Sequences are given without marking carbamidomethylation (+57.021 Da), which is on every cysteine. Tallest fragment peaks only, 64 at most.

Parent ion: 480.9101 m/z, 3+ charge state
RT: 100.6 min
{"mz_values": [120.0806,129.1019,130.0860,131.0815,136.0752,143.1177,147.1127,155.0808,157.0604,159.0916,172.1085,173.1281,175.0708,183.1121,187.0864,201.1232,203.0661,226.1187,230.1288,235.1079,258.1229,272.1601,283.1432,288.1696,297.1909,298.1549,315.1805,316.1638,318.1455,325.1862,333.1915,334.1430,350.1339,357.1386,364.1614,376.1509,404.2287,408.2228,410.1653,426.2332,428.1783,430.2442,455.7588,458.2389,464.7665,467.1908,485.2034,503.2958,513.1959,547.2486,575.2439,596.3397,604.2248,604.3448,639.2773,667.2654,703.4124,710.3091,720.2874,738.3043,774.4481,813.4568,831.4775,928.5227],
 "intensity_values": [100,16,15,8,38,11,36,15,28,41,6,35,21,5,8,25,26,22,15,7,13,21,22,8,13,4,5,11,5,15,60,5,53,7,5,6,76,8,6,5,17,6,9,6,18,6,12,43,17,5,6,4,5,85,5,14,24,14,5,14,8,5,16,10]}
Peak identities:
120.0806  F immonium
129.1019  y1-H2O
130.0860  y1-NH3
136.0752  Y immonium
147.1127  y1
155.0808  int PG
159.0916  W immonium
173.1281  int VT-CO
175.0708  a2
183.1121  int VT-H2O
201.1232  int VT
203.0661  b2
226.1187  int PGA
230.1288  int AW-CO
258.1229  int AW
272.1601  int AVT
315.1805  y2-H2O
316.1638  y2-NH3
318.1455  int YPG
325.1862  int PGAV
333.1915  y2
350.1339  b3
404.2287  y3
426.2332  int PGAVT
455.7588  y9-H2O++
458.2389  int TVAW
464.7665  y9++
485.2034  a4
503.2958  y4
513.1959  b4
604.3448  y5
639.2773  a6
667.2654  b6
703.4124  y6
710.3091  a7
738.3043  b7
774.4481  y7
813.4568  y8-H2O
831.4775  y8
928.5227  y9
Top candidate: SDFYPGAVTVAWK (confident, 99%)
Modifications: none
Monoisotopic mass: 1439.7085 Da
Precursor error: -0.0 ppm
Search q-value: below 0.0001
Neutral mass: 1439.708 Da
Termini: one end was not made by the enzyme
Residues the ladder does not order: S1-D2

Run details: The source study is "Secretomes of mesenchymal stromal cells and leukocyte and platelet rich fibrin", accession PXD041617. Organism: Homo sapiens. Sample details: material: L-PRF conditioned medium; extract: conditioned medium, 3 kDa ultrafiltration. Proteolysis: trypsin. Which instrument and fragmentation? LTQ Orbitrap Elite and HCD.